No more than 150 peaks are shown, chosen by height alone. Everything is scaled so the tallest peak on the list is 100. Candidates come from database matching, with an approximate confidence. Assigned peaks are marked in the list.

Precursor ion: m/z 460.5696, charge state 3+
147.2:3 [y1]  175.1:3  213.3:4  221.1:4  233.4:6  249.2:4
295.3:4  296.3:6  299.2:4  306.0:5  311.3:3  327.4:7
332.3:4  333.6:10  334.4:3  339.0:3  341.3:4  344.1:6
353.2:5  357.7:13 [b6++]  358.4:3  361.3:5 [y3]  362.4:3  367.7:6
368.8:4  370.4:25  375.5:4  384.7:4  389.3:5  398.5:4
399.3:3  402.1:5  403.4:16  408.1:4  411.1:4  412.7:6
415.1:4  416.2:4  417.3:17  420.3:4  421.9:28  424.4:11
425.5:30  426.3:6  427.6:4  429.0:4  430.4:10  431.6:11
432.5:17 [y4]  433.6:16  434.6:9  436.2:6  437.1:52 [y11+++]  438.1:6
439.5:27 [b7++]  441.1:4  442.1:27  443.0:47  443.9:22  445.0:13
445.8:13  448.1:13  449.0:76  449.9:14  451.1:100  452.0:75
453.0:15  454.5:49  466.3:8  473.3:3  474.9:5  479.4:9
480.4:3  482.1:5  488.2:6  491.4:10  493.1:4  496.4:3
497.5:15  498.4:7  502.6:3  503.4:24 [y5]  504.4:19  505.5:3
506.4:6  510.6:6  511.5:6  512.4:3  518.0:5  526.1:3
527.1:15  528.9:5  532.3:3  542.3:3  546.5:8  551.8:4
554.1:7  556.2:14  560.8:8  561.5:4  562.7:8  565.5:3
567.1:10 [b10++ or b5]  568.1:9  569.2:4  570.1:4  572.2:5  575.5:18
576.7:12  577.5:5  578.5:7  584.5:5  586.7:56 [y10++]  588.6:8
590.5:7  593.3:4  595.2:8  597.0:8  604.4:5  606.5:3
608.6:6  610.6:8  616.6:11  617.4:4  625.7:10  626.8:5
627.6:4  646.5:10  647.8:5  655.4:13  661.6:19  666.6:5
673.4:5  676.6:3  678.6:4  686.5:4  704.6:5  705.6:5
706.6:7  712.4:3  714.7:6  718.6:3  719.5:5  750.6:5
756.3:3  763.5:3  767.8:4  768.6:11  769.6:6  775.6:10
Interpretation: AHDKDFYAALTK (90%)
Modified residues: none
Calculated monoisotopic mass: 1378.6881 Da
Error: -0.8 ppm
Share of listed intensity explained: 13%
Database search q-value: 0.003
Residues the ladder does not order: D3-F6, L10-T11

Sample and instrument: The specimen is from Selaginella moellendorffii. Protease for the digest: trypsin. Measured on Orbitrap Fusion Lumos. Fragment masses are of low resolution, good to about 0.5 m/z.